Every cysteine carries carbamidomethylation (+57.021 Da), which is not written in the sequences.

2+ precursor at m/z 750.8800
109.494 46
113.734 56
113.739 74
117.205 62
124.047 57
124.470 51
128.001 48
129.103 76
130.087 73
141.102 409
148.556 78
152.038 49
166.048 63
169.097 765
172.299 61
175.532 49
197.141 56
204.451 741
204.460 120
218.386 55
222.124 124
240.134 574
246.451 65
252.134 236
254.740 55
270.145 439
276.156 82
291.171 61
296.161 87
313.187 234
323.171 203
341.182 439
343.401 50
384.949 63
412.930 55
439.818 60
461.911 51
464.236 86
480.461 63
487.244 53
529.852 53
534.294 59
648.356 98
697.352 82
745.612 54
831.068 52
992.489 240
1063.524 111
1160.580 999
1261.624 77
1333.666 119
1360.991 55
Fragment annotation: {"276.156": "y2+ +EK", "464.236": "y4+ +ST", "648.356": "y6+ +AL", "992.489": "y10+", "1063.524": "y11+ +A", "1160.580": "y12+ +P", "1261.624": "y13+ +T", "169.097": "b2+ +AP", "240.134": "b3+ +A", "341.182": "b4+ +T", "129.103": "y1-H2O+", "130.087": "y1-NH3+", "222.124": "b3-H2O+", "323.171": "b4-H2O+", "141.102": "a2+", "313.187": "a4+", "252.134": "internal PAT-H2O", "270.145": "internal PAT"}
Likeliest peptide: APATPAASADALSTEK
Certainty: 0.99
Also possible: none in contention
Modifications: none | Precursor error: -0.9 ppm | Explained intensity: 65% | Precursor neutral mass: 1499.745 Da

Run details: Protease used: trypsin. Acquisition was done on Q Exactive.